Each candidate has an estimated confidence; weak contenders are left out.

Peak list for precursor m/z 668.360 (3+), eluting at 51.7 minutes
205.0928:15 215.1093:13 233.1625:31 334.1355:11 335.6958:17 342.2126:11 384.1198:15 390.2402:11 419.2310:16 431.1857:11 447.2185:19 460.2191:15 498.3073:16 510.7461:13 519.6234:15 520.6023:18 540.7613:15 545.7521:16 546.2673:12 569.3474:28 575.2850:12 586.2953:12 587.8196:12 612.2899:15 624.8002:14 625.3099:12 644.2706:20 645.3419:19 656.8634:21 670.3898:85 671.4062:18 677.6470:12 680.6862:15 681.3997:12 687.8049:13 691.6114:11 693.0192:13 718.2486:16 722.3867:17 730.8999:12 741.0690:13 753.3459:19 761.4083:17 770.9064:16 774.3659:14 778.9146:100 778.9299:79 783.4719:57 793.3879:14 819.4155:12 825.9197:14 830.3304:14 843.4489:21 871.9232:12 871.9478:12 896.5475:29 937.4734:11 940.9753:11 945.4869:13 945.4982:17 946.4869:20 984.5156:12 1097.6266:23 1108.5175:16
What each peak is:
233.16	a2
335.70	y6 2+
419.23	a4
447.22	b4
460.22	internal PFTN
498.31	y4
569.35	y5
656.86	y12 2+
670.39	y6
778.93	y14 2+
783.47	y7
843.45	y15 2+
871.95	y16 2+
896.55	y8
945.49	y17 2+
1097.63	y10
Possible identities:
#1 IFGEPFTNNSLITATHIK [almost certain, 99%]
PTMs: none; Elemental formula: C92H143N23O27; Calculated monoisotopic mass: 2002.0524 Da; Explained intensity: 39%; Cleavages seen: 11 of 17; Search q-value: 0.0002; Protein match: ATP-dependent RNA helicase SrmB (NEF87_000481, A0ABY6HL95); Location: 314-331; Organism: Candidatus Lokiarchaeum

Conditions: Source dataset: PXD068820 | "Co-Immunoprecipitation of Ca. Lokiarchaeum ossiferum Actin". Taxonomy: Candidatus Lokiarchaeum ossiferum. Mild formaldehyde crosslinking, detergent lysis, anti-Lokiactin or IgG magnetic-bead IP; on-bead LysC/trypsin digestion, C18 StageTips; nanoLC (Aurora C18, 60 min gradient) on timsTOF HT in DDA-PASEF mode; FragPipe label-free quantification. The proteins underwent trypsin digestion. The mass spectrometer used for acquisition was timsTOF HT.